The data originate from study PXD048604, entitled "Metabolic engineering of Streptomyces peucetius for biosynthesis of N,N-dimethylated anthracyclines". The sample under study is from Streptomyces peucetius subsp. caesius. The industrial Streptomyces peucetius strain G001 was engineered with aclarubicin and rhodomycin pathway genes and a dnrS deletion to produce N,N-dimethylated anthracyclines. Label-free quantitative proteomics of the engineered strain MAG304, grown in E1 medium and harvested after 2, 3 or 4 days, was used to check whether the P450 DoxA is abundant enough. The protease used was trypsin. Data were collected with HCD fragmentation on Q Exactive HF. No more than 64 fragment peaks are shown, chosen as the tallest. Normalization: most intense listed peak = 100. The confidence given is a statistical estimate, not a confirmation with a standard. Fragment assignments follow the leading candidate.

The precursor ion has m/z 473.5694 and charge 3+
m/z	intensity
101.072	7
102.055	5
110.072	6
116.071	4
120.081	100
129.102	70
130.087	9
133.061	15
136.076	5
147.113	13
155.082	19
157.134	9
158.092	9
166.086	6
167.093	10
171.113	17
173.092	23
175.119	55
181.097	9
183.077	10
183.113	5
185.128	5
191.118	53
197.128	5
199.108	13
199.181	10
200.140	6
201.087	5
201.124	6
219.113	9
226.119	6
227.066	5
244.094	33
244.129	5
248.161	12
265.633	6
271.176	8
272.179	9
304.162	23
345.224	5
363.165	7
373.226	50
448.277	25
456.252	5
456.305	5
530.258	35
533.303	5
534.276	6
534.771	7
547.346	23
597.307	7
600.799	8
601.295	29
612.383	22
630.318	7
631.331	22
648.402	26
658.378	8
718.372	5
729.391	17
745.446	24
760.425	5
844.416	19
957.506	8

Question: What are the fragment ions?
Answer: 175.119 [y1] | 304.162 [y2] | 530.258 [y4] | 265.633 [y4²⁺] | 601.295 [y5] | 729.391 [y6] | 844.416 [y7] | 957.506 [y8] | 600.799 [y10²⁺] | 219.113 [b2] | 158.092 [y1-NH3] | 534.276 [y9-H2O²⁺] | 534.771 [y9-NH3²⁺] | 191.118 [a2] | 101.072 [Imm-Q] | 102.055 [Imm-E] | 120.081 [Imm-F]

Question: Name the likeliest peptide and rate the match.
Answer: AFDQIDKAPEER
Reliability: 0.99
Close rivals: nothing close